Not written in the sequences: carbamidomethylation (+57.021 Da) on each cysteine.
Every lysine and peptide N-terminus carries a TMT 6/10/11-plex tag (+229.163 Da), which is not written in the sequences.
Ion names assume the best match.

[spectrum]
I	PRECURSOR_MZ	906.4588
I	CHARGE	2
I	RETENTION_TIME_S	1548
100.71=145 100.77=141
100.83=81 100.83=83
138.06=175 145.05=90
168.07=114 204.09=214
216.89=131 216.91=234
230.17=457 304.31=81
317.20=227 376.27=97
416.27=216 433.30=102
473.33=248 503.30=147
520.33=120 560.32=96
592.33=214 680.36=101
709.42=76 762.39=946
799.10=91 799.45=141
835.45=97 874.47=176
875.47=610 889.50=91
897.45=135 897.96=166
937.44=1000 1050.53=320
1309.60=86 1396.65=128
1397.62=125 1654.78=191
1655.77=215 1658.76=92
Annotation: 230.17 whole tag, 317.20 b1+, 376.27 y1+, 416.27 b2+, 433.30 y2+, 503.30 b3+, 520.33 y3+, 560.32 b4+, 680.36 y4+, 762.39 b6+, 875.47 b7+, 897.45 p-H2O++, 897.96 p-H2O++ iso1, 937.44 y6+, 1050.53 y7+, 1309.60 y10+, 1396.65 y11+
Peptide: SVSGSDIPCCSGK
Conf.: 0.99
Theoretical neutral mass: 1810.8959 Da
Precursor error: +3.9 ppm
Explained intensity: 60%
Protein match: 5'-nucleotidase domain-containing protein 1 (Nt5dc1, A0A9K3Y748)
Organism: Rattus norvegicus
Observed mass: 1810.903 Da
Order not shown by the fragments: S5-D6, P8-C9

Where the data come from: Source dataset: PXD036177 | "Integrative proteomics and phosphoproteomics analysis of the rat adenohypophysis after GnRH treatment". Sampled organism(s): Rattus norvegicus. Recorded for this sample: material: adenohypophysis; multiplexed conditions: negative control and GnRH (gonadorelin) treated. Proteins were subjected to digestion with trypsin. Acquisition details: instrument Q Exactive HF, fragmentation HCD.